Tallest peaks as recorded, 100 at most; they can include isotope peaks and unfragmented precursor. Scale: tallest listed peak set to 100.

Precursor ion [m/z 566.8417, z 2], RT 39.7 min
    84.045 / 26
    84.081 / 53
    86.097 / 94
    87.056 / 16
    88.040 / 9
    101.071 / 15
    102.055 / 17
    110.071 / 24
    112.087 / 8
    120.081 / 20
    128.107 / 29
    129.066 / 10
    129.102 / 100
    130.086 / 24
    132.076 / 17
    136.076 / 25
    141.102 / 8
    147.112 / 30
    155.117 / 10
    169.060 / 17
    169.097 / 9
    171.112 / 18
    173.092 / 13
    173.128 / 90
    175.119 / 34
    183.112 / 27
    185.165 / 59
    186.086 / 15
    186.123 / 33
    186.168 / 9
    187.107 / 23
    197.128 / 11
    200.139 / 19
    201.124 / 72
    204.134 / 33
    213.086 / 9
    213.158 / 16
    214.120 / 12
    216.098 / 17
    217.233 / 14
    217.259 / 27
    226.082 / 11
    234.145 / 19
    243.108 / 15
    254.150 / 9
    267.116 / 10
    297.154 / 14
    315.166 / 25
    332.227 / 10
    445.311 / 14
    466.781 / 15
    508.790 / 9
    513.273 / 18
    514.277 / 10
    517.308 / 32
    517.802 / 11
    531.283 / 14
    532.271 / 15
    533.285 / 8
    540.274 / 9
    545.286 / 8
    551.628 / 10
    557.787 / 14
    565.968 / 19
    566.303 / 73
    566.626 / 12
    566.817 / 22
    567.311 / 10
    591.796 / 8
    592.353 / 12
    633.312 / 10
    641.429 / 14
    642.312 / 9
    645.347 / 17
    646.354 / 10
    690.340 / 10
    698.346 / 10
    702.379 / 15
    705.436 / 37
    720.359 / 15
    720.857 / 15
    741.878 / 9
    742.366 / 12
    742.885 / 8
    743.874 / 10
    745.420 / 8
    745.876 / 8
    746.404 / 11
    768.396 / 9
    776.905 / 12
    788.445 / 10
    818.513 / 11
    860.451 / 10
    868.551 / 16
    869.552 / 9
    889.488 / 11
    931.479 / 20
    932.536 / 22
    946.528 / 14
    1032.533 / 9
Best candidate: VTNLLM(ox)LKGK (near certain)
Molecular formula: C50H93N13O14S | Theoretical neutral mass: 1131.6686 Da | Explained intensity: 40% | Observed mass: 1131.669 Da | Order not shown by the fragments: none
Fragment annotation:
129.10	y1-H2O
86.10	immonium L/I
173.13	a2
201.12	b2
84.08	immonium K-NH3
705.44	y6
186.12	y2-H2O
204.13	y2
517.31	y9++
147.11	y1
183.11	b2-H2O
315.17	b3
130.09	y1-NH3
187.11	y2-NH3
87.06	immonium N
466.78	y8++
297.15	b3-H2O
445.31	y4
641.43	y6-CH4SO
592.35	y5
818.51	y7
332.23	y3
508.79	y9-NH3++

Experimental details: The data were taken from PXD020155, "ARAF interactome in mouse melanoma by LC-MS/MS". Derived from Mus musculus. Conditions of this sample: strain: NRAS-mutated mouse melanoma cells; material: cultured melanoma cells; medium: HAM F-12 with 10% fetal bovine serum; extract: anti-ARAF immunoprecipitation, on-bead tryptic digest. Proteins were proteolysed with trypsin. Data were collected with HCD fragmentation on Q Exactive HF-X.